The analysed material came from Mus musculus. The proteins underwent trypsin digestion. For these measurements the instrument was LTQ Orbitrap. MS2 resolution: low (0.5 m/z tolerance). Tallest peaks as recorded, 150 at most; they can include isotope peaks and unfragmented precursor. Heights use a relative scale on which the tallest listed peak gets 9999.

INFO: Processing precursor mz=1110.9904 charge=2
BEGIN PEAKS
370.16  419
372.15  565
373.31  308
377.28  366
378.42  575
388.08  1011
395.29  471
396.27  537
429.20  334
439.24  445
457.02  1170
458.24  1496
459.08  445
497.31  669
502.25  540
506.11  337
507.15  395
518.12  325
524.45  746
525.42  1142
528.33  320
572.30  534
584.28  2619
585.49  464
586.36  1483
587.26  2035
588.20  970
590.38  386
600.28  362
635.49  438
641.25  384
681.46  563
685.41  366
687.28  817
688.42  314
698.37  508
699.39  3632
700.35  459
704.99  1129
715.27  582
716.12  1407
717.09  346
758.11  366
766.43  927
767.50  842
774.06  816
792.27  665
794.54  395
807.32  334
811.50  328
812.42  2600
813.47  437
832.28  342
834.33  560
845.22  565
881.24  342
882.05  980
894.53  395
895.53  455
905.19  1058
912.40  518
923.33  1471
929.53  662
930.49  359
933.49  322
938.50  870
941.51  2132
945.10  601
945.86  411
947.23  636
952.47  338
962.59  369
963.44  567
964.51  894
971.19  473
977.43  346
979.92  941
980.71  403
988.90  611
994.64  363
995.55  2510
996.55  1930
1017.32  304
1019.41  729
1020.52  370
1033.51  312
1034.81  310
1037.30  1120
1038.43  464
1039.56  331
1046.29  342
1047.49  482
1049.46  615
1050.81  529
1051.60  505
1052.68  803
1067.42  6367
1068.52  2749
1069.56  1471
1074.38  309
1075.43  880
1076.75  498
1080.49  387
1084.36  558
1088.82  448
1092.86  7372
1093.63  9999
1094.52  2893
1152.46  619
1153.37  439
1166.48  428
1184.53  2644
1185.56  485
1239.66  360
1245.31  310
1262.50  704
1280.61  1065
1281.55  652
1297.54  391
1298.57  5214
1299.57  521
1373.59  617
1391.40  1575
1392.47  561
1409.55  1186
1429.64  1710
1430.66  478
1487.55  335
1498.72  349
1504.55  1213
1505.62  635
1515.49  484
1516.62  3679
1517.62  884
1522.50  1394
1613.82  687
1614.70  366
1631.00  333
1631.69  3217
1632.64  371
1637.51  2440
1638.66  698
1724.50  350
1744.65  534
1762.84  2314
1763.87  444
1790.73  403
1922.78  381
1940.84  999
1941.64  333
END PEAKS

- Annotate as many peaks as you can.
  * 396.27 = y4
* 497.31 = y5
* 584.28 = y6
* 699.39 = y7
* 812.42 = y8
* 941.51 = y9
* 1069.56 = y10
* 1184.53 = y11
* 1298.57 = y12
* 1429.64 = y13
* 1516.62 = y14
* 1631.69 = y15
* 1762.84 = y16
* 882.05 = y16 2+
* 938.50 = y17 2+
* 590.38 = b5
* 923.33 = b8
* 1152.46 = b10
* 1409.55 = b12
* 1940.84 = b17
* 1166.48 = y11-H2O
* 1498.72 = y14-H2O
* 1744.65 = y16-H2O
* 979.92 = y18-H2O 2+
* 572.30 = b5-H2O
* 687.28 = b6-H2O
* 1019.41 = b9-H2O
* 1262.50 = b11-H2O
* 1922.78 = b17-H2O
* 1280.61 = b11 or y12-H2O
* 688.42 = b6-H2O iso1
* 700.35 = y7 iso1
* 813.47 = y8 iso1
* 1153.37 = b10 iso1
* 1185.56 = y11 iso1
* 1299.57 = y12 iso1
* 1430.66 = y13 iso1
* 1517.62 = y14 iso1
* 1632.64 = y15 iso1
* 1763.87 = y16 iso1

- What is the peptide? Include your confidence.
  LMTIMDSMNDQELDSTDGAK(+6) [confident, 99%]

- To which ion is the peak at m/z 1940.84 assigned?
  Ion: b17. m/z: 1940.84. Corresponds to the first 17 residues (LMTIMDSMNDQELDSTD), charge 1+.